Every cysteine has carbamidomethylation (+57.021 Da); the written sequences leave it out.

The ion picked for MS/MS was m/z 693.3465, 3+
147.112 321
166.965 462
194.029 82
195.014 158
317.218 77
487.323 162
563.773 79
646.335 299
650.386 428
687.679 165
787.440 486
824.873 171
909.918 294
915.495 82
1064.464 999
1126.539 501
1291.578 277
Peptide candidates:
1) RFNLDSESDVQHYGIGLK (confidence 50%)
2) RFNLDSESDVQHYGIGIK (confidence 50%)
Measured neutral mass: 2077.018 Da
Ion assignments for the first candidate:
y1	147.112
y3	317.218
y5	487.323
y6	650.386
y7	787.440
y8	915.495
b5	646.335
b9	1064.464
b11	1291.578
b14++	824.873
b16++	909.918
precursor-NH3+++	687.679

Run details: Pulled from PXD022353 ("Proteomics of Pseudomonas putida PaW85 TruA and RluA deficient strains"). Sample: Pseudomonas putida KT2440. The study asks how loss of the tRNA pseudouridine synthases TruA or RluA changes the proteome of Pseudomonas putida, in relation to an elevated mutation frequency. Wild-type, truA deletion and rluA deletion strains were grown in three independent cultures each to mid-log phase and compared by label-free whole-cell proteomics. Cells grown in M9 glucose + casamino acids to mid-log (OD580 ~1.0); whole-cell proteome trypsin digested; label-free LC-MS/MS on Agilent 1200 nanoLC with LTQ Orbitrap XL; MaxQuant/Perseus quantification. Recorded for this sample: strain: PaW85 (KT2440 isogenic); material: whole cells; genotype: wild type; medium: M9 glucose + casamino acids; time: mid-log phase. For digestion, trypsin was used. The data come from LTQ Orbitrap XL.